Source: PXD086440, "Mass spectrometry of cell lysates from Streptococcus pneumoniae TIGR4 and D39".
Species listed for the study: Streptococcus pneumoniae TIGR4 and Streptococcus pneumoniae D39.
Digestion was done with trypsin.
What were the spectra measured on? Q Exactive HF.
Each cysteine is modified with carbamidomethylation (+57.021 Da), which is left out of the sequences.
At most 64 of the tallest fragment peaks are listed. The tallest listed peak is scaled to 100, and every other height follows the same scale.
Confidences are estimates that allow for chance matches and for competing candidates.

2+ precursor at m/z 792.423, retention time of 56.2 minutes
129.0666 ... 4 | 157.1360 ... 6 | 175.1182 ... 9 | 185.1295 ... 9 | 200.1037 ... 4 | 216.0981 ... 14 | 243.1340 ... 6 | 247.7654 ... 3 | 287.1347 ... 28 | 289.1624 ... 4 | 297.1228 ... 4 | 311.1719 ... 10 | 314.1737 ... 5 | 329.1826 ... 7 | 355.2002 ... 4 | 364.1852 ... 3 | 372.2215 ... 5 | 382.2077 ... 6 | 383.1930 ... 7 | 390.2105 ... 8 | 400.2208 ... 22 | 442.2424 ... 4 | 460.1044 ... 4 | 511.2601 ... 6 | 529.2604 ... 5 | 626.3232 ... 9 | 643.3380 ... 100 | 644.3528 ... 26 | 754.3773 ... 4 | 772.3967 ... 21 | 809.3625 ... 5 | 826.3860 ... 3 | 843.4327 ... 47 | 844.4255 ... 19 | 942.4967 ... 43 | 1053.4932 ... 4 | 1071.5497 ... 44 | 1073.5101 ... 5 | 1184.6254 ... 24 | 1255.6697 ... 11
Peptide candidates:
  ISQALEVAEPGVTNR	0.99
Intensity explained: 63%
Neutral mass: 1582.831 Da
Peak assignments: 175.1182 y1, 185.1295 int(AL), 200.1037 int(QA), 216.0981 int(SQ), 243.1340 int(LE), 287.1347 int(SQA), 289.1624 y2, 311.1719 b3-H2O, 314.1737 int(ALE), 329.1826 b3, 355.2002 int(PGVT), 382.2077 b4-H2O, 383.1930 b4-NH3, 390.2105 y3, 400.2208 b4, 626.3232 y6-NH3, 754.3773 y7-H2O, 772.3967 y7, 843.4327 y8, 942.4967 y9, 1071.5497 y10, 1184.6254 y11, 1255.6697 y12